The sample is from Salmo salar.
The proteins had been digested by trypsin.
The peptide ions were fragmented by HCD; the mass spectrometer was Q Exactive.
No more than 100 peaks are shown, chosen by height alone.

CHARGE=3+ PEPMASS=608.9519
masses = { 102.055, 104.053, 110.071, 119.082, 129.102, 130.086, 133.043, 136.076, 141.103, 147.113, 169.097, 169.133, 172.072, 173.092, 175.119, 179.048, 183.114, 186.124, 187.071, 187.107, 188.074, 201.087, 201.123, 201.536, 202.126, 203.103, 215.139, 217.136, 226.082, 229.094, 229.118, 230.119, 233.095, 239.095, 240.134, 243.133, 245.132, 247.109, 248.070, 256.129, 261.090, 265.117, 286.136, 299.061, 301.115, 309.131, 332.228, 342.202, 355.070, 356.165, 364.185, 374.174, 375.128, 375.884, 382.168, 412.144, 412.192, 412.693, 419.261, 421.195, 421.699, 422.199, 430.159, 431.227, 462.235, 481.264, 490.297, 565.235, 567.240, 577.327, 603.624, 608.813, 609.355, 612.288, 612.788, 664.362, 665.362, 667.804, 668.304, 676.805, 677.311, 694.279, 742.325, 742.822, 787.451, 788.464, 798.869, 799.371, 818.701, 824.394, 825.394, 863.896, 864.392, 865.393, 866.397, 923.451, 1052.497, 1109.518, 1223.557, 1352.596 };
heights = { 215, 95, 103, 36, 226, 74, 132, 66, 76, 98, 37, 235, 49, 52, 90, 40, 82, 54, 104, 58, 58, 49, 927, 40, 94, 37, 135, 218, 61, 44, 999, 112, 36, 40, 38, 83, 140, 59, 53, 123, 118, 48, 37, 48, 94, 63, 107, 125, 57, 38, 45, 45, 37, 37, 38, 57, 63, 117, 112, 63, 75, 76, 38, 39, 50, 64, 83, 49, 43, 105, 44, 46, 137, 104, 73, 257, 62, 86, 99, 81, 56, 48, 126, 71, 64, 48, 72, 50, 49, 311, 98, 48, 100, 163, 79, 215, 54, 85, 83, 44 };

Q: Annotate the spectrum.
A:
102.055: imm(E)
104.053: imm(M)
129.102: y1-H2O
130.086: y1-NH3
133.043: imm(C(cam))
147.113: y1
172.072: int. NG
187.071: int. GE
201.123: a2
202.126: a2 isotope
215.139: int. EL-CO
217.136: int. LM-CO
229.118: b2
230.119: b2 isotope
233.095: int. ME-CO
243.133: int. EL
245.132: int. LM
248.070: int. C[Carbamidomethyl]S
261.090: int. ME
301.115: int. ENG
332.228: y2
342.202: b3
356.165: int. ELM-H2O
374.174: int. ELM
412.693: y7 2+
419.261: y3
430.159: int. ENGE
431.227: int. SASK[Carbamidomethyl]
462.235: y8 2+
490.297: y4
577.327: y5
612.288: y11 2+
612.788: y11 2+ isotope
664.362: y6
665.362: y6 isotope
667.804: y12-H2O 2+
668.304: y12-NH3 2+
676.805: y12 2+
677.311: y12 2+ isotope
742.325: y13 2+
742.822: y13 2+ isotope
798.869: y14 2+
799.371: y14 2+ isotope
824.394: y7
825.394: y7 isotope
923.451: y8
1052.497: y9
1109.518: y10
1223.557: y11
1352.596: y12

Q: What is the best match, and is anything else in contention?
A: VELMENGEVC[Carbamidomethyl]SSASK[Carbamidomethyl]K (fairly confident)

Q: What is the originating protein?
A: Complement C3 (LOC106595495, A0A1S3QRL5), residues 868 to 883 (other genes whose proteins hold it: 3).

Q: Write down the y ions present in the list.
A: y1, y2, y3, y4, y5, y6, y7, y8, y9, y10, y11, y12, y13 and y14.